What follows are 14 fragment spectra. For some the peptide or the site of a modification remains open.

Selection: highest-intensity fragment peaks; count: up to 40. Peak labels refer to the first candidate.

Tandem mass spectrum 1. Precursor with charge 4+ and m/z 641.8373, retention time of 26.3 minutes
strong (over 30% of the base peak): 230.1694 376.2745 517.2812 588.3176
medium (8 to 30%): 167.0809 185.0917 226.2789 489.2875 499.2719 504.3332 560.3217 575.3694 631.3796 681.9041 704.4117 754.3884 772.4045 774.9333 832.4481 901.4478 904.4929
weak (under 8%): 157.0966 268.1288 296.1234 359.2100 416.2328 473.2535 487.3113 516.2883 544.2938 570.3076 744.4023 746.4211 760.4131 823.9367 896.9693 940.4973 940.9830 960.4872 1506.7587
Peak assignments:
m/z 376.2745: y1
m/z 504.3332: y2
m/z 575.3694: y3
m/z 704.4117: y4
m/z 904.4929: y6
m/z 631.3796: y7(2+)
m/z 681.9041: y8(2+)
m/z 746.4211: y9(2+)
m/z 774.9333: y10(2+)
m/z 832.4481: y11(2+)
m/z 896.9693: y12(2+)
m/z 359.2100: b1
m/z 416.2328: b2
m/z 517.2812: b3
m/z 588.3176: b4
m/z 772.4045: b6
m/z 901.4478: b7
m/z 487.3113: y2-NH3
m/z 823.9367: y11-NH3(2+)
m/z 499.2719: b3-H2O
m/z 570.3076: b4-H2O
m/z 754.3884: b6-H2O
m/z 489.2875: a3
m/z 560.3217: a4
m/z 744.4023: a6
m/z 157.0966: internal PS-CO
m/z 167.0809: internal PS-H2O
m/z 185.0917: internal PS
m/z 230.1694: cleaved tag
Candidates:
1) (+229.16)-EGTAPSEN(+0.98)GETK(+229.16)AEEAQK(+229.16), probability 99%
Molecular formula: C99[13C]12H181N24[15N]3O41
Calculated monoisotopic mass: 2563.3222 Da
Share of listed intensity explained: 89%
Bond coverage: 15 of 17
From protein: High mobility group nucleosome-binding domain-containing protein 3 (HMGN3, Q15651)

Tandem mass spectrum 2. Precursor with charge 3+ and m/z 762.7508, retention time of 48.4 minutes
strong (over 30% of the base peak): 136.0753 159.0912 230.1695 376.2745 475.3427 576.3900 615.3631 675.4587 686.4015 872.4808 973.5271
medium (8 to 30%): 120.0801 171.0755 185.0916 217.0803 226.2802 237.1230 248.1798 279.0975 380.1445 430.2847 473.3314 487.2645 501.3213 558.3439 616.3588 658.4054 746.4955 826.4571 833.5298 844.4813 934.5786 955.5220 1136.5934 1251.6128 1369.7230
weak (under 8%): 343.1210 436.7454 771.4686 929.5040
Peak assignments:
m/z 376.2745: y1
m/z 475.3427: y2
m/z 576.3900: y3
m/z 675.4587: y4
m/z 746.4955: y5
m/z 833.5298: y6
m/z 934.5786: y7
m/z 430.2847: b2
m/z 501.3213: b3
m/z 558.3439: b4
m/z 615.3631: b5
m/z 686.4015: b6
m/z 872.4808: b7
m/z 973.5271: b8
m/z 1136.5934: b9
m/z 1251.6128: b10
m/z 955.5220: b8-H2O
m/z 473.3314: a3
m/z 658.4054: a6
m/z 844.4813: a7
m/z 217.0803: internal N(+0.98)T
m/z 279.0975: internal YN(+0.98)
m/z 380.1445: internal TYN(+0.98)
m/z 136.0753: immonium Y
m/z 159.0912: immonium W
m/z 230.1695: cleaved tag
Candidates:
1) (+229.16)-TVAGGAWTYN(+0.98)TTSAVTVK(+229.16), probability 98%
Molecular formula: C97[13C]8H166N22[15N]2O32
Calculated monoisotopic mass: 2285.2309 Da
Share of listed intensity explained: 85%
Bond coverage: 16 of 17
From protein: Large ribosomal subunit protein eL43 (RPL37A, P61513)

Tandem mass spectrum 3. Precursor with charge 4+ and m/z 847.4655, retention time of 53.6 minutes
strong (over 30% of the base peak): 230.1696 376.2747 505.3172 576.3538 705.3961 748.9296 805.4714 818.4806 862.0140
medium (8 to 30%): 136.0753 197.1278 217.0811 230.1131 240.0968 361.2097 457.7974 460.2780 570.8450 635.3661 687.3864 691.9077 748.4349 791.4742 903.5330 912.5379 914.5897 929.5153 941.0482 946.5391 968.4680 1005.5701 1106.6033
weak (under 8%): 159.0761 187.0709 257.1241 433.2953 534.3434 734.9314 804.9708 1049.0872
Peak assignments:
m/z 376.2747: y1
m/z 505.3172: y2
m/z 576.3538: y3
m/z 705.3961: y4
m/z 818.4806: y5
m/z 946.5391: y6
m/z 361.2097: b1
m/z 460.2780: b2
m/z 914.5897: b4
m/z 457.7974: b4(2+)
m/z 570.8450: b6(2+)
m/z 635.3661: b7(2+)
m/z 691.9077: b8(2+)
m/z 748.9296: b9(2+)
m/z 805.4714: b10(2+)
m/z 862.0140: b11(2+)
m/z 912.5379: b12(2+)
m/z 941.0482: b13(2+)
m/z 1005.5701: b14(2+)
m/z 1049.0872: b15(2+)
m/z 1106.6033: b16(2+)
m/z 687.3864: y4-H2O
m/z 929.5153: y6-NH3
m/z 903.5330: b12-H2O(2+)
m/z 159.0761: internal TG
m/z 187.0709: internal GE
m/z 197.1278: internal VP
m/z 217.0811: internal ES
m/z 230.1131: internal TQ
m/z 257.1241: internal QQ
m/z 230.1696: cleaved tag
Candidates:
1) (+229.16)-MVPK(+229.16)PEEINLLTGESDTQQIEAEK(+229.16), probability 99%
Molecular formula: C139[13C]12H251N32[15N]3O49S
Calculated monoisotopic mass: 3385.8259 Da
Share of listed intensity explained: 92%
Bond coverage: 20 of 23
From protein: Lipid scramblase CLPTM1L (CLPTM1L, Q96KA5)
Termini: one end was not made by the enzyme

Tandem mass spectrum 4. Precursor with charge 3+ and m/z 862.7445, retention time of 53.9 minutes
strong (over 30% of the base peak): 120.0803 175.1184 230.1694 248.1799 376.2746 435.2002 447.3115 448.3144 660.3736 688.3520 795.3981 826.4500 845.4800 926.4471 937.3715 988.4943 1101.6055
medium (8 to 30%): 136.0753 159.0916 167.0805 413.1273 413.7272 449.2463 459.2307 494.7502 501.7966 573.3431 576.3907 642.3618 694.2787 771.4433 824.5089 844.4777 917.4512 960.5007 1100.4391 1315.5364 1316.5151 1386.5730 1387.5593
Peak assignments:
m/z 175.1184: y1
m/z 435.2002: y3
m/z 694.2787: y6
m/z 937.3715: y8
m/z 1100.4391: y9
m/z 1315.5364: y11
m/z 1386.5730: y12
m/z 573.3431: b3
m/z 660.3736: b4
m/z 917.4512: b6
m/z 988.4943: b7
m/z 642.3618: b4-H2O
m/z 960.5007: a7
m/z 136.0753: immonium Y
m/z 159.0916: immonium W
m/z 230.1694: cleaved tag
Candidates:
1) (+229.16)-LTESPC(+57.02)ALVASQYGWSGN(+0.98)MER, probability 95%
Molecular formula: C108[13C]4H173N28[15N]O37S2
Calculated monoisotopic mass: 2585.2093 Da
Share of listed intensity explained: 43%
Bond coverage: 11 of 20
From protein: Endoplasmin (HSP90B1, P14625)

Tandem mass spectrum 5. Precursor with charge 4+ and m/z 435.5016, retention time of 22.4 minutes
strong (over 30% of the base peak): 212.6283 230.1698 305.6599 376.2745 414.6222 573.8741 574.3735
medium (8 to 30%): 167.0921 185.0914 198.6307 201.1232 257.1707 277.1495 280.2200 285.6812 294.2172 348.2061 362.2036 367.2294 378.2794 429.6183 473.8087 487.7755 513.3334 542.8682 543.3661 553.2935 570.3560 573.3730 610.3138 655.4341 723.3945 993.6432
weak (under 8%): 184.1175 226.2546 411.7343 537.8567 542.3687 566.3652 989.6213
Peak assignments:
m/z 376.2745: y1
m/z 513.3334: y2
m/z 257.1707: y2(2+)
m/z 212.6283: b1(2+)
m/z 610.3138: b3
m/z 305.6599: b3(2+)
m/z 723.3945: b4
m/z 362.2036: b4(2+)
m/z 411.7343: b5(2+)
m/z 230.1698: cleaved tag
Candidates:
1) (+229.16)-H(+57.02)ADIVTTTTHK(+229.16), probability 40%
2) (+229.16)-HAD(+57.02)IVTTTTHK(+229.16), probability 15%

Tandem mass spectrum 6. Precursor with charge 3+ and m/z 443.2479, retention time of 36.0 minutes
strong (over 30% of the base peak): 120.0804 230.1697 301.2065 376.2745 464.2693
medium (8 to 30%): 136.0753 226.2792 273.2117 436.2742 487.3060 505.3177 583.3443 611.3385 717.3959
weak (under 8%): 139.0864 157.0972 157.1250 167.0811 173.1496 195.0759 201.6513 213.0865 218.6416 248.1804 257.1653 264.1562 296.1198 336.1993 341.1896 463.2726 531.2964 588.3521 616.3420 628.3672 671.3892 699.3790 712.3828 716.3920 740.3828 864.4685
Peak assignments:
m/z 376.2745: y1
m/z 505.3177: y2
m/z 588.3521: y3
m/z 717.3959: y4
m/z 864.4685: y5
m/z 301.2065: b1
m/z 464.2693: b2
m/z 611.3385: b3
m/z 740.3828: b4
m/z 487.3060: y2-H2O
m/z 699.3790: y4-H2O
m/z 273.2117: a1
m/z 436.2742: a2
m/z 583.3443: a3
m/z 712.3828: a4
m/z 195.0759: internal ET(-18.01)-H2O
m/z 213.0865: internal ET(-18.01)
m/z 120.0804: immonium F
m/z 136.0753: immonium Y
m/z 230.1697: cleaved tag
Candidates:
1) (+229.16)-AYFET(-18.01)EK(+229.16), probability 85%
Molecular formula: C57[13C]8H96N10[15N]2O17
Calculated monoisotopic mass: 1326.7225 Da
Share of listed intensity explained: 87%
Bond coverage: 6 of 6
From protein: Eukaryotic peptide chain release factor GTP-binding subunit ERF3A (GSPT1, P15170)

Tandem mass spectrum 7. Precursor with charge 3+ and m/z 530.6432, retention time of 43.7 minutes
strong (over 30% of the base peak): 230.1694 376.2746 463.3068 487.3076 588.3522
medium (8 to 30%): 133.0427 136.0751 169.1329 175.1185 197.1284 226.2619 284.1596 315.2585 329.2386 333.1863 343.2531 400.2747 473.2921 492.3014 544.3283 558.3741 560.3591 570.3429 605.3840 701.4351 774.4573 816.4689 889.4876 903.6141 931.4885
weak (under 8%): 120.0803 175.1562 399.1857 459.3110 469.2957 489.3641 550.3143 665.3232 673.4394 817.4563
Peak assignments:
m/z 376.2746: y1
m/z 463.3068: y2
m/z 774.4573: y5
m/z 889.4876: y6
m/z 343.2531: b1
m/z 400.2747: b2
m/z 487.3076: b3
m/z 588.3522: b4
m/z 701.4351: b5
m/z 816.4689: b6
m/z 931.4885: b7
m/z 558.3741: y3-H2O
m/z 469.2957: b3-H2O
m/z 570.3429: b4-H2O
m/z 315.2585: a1
m/z 459.3110: a3
m/z 560.3591: a4
m/z 673.4394: a5
m/z 169.1329: internal T(-18.01)I-CO
m/z 197.1284: internal T(-18.01)I
m/z 284.1596: internal T(-18.01)IS
m/z 399.1857: internal DT(-18.01)IS
m/z 230.1694: cleaved tag
Candidates:
1) (+229.16)-IGSTIDDT(-18.01)ISK(+229.16), probability 75%

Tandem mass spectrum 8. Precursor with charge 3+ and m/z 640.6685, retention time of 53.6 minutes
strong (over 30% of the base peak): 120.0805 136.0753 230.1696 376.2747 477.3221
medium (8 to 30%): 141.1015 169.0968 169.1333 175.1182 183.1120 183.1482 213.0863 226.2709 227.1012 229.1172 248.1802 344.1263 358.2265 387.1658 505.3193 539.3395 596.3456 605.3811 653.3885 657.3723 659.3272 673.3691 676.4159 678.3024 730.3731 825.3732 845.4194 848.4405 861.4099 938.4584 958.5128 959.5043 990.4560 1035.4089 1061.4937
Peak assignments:
m/z 376.2747: y1
m/z 505.3193: y2
m/z 730.3731: b4
m/z 861.4099: b5
m/z 990.4560: b6
m/z 1061.4937: b7
m/z 657.3723: y4-H2O
m/z 387.1658: internal WEA
m/z 230.1696: cleaved tag
Candidates:
1) (+229.16)-NWEAMEALAST(-18.01)EK(+229.16), probability 50%
2) (+229.16)-NWEAMEALAS(-18.01)TEK(+229.16), probability 40%
From protein: Kinectin (KTN1, Q86UP2)

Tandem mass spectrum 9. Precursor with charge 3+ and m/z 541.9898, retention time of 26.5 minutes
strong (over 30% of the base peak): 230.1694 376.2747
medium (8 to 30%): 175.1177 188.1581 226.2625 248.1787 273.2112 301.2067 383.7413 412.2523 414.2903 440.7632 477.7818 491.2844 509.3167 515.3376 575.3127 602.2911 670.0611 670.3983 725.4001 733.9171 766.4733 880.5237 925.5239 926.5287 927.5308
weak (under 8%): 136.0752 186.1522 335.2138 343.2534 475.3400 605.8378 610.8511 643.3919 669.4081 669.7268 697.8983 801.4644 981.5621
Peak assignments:
m/z 376.2747: y1
m/z 475.3400: y2
m/z 335.2138: y3(2+)
m/z 766.4733: y4
m/z 383.7413: y4(2+)
m/z 412.2523: y5(2+)
m/z 880.5237: y6
m/z 440.7632: y6(2+)
m/z 981.5621: y7
m/z 491.2844: y7(2+)
m/z 605.8378: y9(2+)
m/z 301.2067: b1
m/z 414.2903: b2
m/z 515.3376: b3
m/z 643.3919: b4
m/z 801.4644: b6
m/z 575.3127: b9(2+)
m/z 273.2112: a1
m/z 230.1694: cleaved tag
Candidates:
1) (+229.16)-ALTQTGGPH(+57.02)VK(+229.16), probability 90%
Molecular formula: C66[13C]8H124N18[15N]2O20
Calculated monoisotopic mass: 1622.9510 Da
Share of listed intensity explained: 60%
Bond coverage: 10 of 10
From protein: Filamin-A (FLNA, P21333)

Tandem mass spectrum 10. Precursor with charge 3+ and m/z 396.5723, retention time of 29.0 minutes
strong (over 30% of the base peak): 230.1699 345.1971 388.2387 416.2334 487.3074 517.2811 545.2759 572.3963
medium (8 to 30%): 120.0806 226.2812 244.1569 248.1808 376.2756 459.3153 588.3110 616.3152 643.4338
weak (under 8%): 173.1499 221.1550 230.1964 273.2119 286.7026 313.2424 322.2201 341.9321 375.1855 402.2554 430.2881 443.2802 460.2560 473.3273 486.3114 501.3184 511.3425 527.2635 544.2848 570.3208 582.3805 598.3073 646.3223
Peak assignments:
m/z 376.2756: y1
m/z 459.3153: y2
m/z 572.3963: y3
m/z 286.7026: y3(2+)
m/z 643.4338: y4
m/z 322.2201: y4(2+)
m/z 345.1971: b1
m/z 416.2334: b2
m/z 545.2759: b3
m/z 616.3152: b4
m/z 221.1550: y2-H2O(2+)
m/z 527.2635: b3-H2O
m/z 598.3073: b4-H2O
m/z 388.2387: a2
m/z 517.2811: a3
m/z 230.1699: cleaved tag
Candidates:
1) (+229.16)-DAEALT(-18.01)K(+229.16), probability 90%
Molecular formula: C47[13C]8H92N10[15N]2O16
Calculated monoisotopic mass: 1186.6963 Da
Share of listed intensity explained: 67%
Bond coverage: 6 of 6
From protein: Cleavage and polyadenylation specificity factor subunit 1 (CPSF1, Q10570)

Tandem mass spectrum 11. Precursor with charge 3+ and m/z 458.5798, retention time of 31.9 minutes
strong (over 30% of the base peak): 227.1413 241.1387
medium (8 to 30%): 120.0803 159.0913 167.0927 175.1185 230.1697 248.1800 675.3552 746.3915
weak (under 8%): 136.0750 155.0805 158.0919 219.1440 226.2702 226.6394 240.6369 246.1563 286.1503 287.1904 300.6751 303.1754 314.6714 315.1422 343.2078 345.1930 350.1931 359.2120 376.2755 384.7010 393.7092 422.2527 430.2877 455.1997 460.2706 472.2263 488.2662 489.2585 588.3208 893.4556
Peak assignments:
m/z 175.1185: y1
m/z 303.1754: y2
m/z 489.2585: y3
m/z 588.3208: y4
m/z 675.3552: y5
m/z 746.3915: y6
m/z 893.4556: y7
m/z 287.1904: b1
m/z 241.1387: b2(2+)
m/z 314.6714: b3(2+)
m/z 350.1931: b4(2+)
m/z 393.7092: b5(2+)
m/z 158.0919: y1-NH3
m/z 286.1503: y2-NH3
m/z 472.2263: y3-NH3
m/z 384.7010: b5-H2O(2+)
m/z 315.1422: internal WQ
m/z 120.0803: immonium F
m/z 159.0913: immonium W
m/z 230.1697: cleaved tag
Candidates:
1) (+229.16)-GH(+57.02)FASVWQR, probability 90%
Molecular formula: C60[13C]4H93N18[15N]O15
Calculated monoisotopic mass: 1372.7203 Da
Share of listed intensity explained: 57%
Bond coverage: 8 of 8
From protein: Aspartyl/asparaginyl beta-hydroxylase (ASPH, Q12797)

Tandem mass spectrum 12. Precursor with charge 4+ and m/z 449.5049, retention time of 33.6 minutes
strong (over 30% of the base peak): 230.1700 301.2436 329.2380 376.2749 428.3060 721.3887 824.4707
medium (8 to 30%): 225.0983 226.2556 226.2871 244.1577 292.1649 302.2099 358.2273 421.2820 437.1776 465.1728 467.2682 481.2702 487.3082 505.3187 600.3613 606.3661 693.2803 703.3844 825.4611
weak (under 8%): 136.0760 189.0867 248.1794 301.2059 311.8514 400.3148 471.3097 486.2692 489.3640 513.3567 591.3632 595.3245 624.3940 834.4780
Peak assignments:
m/z 376.2749: y1
m/z 505.3187: y2
m/z 606.3661: y3
m/z 721.3887: y4
m/z 834.4780: y5
m/z 486.2692: y6(2+)
m/z 329.2380: b1
m/z 428.3060: b2
m/z 824.4707: b6
m/z 481.2702: b7(2+)
m/z 595.3245: b9(2+)
m/z 487.3082: y2-H2O
m/z 244.1577: y2-H2O(2+)
m/z 703.3844: y4-H2O
m/z 301.2436: a1
m/z 400.3148: a2
m/z 437.1776: internal T(-18.01)TDH
m/z 230.1700: cleaved tag
Candidates:
1) (+229.16)-VVPT(-18.01)TDHIDTEK(+229.16), probability 40%
2) (+229.16)-VVPTT(-18.01)DHIDTEK(+229.16), probability 35%
3) (+229.16)-VVPTTD(-18.01)HIDTEK(+229.16), probability 15%
From protein: TIP41-like protein (TIPRL, O75663)

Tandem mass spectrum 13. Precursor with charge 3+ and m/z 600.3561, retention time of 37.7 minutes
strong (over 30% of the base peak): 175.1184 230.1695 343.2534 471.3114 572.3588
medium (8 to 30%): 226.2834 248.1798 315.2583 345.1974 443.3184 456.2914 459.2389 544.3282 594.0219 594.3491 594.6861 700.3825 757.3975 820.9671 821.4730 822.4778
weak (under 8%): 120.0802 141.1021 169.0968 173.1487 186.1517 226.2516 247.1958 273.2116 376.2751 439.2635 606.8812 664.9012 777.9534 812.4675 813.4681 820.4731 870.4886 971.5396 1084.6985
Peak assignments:
m/z 175.1184: y1
m/z 700.3825: b5
m/z 813.4681: b6
m/z 870.4886: b7
m/z 812.4675: b14(2+)
m/z 273.2116: a1
m/z 594.0219: parent-H2O(3+)
m/z 594.3491: parent-NH3(3+)
m/z 230.1695: cleaved tag
m/z 594.6861: parent-NH3(3+)+i
Candidates:
1) (+229.16)-AAEAQLGGLRSALRR at M+1, probability 45%

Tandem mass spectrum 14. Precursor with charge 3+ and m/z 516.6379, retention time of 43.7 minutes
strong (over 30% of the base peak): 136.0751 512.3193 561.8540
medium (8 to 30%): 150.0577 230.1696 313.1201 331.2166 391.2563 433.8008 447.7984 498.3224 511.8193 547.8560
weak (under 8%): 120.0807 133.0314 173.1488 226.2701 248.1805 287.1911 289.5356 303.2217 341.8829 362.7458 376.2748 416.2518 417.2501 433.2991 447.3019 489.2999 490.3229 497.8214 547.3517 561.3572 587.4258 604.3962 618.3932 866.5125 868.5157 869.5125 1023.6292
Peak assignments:
m/z 150.0577: y1
m/z 313.1201: y2
m/z 587.4258: b1
m/z 362.7458: b2(2+)
m/z 391.2563: b3(2+)
m/z 447.7984: b4(2+)
m/z 1023.6292: b5
m/z 512.3193: b5(2+)
m/z 561.8540: b6(2+)
m/z 618.3932: b7(2+)
m/z 136.0751: immonium Y
m/z 230.1696: cleaved tag
Candidates:
1) (+229.16)-K(+229.16)HGLEVIYM, probability 99%
Molecular formula: C66[13C]8H120N14[15N]2O17S
Calculated monoisotopic mass: 1546.8947 Da
Share of listed intensity explained: 65%
Bond coverage: 8 of 8
Termini: one end was not made by the enzyme

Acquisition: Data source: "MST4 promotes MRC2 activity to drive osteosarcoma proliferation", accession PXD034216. organism=Homo sapiens. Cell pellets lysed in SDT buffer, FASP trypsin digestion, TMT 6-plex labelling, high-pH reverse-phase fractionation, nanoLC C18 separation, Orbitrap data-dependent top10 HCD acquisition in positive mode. Digest: trypsin. Mass spectrometer Orbitrap Fusion, fragmentation HCD.